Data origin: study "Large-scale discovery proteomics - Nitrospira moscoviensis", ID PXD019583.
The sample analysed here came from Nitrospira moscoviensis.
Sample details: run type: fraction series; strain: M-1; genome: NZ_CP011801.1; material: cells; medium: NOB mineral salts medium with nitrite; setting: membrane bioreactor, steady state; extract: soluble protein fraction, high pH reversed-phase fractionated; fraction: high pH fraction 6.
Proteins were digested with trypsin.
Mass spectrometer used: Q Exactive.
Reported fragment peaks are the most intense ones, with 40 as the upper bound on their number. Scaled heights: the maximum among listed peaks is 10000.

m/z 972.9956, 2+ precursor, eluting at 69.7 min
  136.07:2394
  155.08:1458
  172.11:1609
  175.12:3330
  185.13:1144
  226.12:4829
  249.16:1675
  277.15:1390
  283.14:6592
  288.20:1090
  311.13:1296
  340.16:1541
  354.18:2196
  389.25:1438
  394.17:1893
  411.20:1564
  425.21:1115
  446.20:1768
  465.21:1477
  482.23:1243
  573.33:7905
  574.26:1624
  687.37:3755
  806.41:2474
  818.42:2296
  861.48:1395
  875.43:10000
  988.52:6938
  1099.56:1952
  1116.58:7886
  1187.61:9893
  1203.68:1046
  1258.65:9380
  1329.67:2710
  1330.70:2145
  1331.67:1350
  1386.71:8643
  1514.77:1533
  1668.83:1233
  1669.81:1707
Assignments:
  175.12 y1 +R
  288.20 y2 +L
  389.25 y3 +T
  573.33 y5 +PS
  687.37 y6 +N
  818.42 y7 +M
  875.43 y8 +G
  988.52 y9 +L
  1116.58 y10 +Q
  1187.61 y11 +A
  1258.65 y12 +A
  1329.67 y13 +A
  1386.71 y14 +G
  1514.77 y15 +Q
  806.41 y16²⁺ +P
  1668.83 y17 +G
  277.15 b2 +IY
  1099.56 y10-NH3
  249.16 a2
  155.08 internal GP
  226.12 internal PQ
  283.14 internal GPQ
  340.16 internal GPQG
  354.18 internal PQGA
  425.21 internal PQGAA
  446.20 internal YGPQ
  136.07 immonium Y
Proposed sequence: IYGPQGAAAQLGMNPSTLR - confident
Modifications: none
Elemental formula: C84H137N25O26S
Precursor error: -6.2 ppm
Bonds covered: 16 of 18
Measured neutral mass: 1943.977 Da
Order not fixed by the main ion series: I1-Y2, P15-S16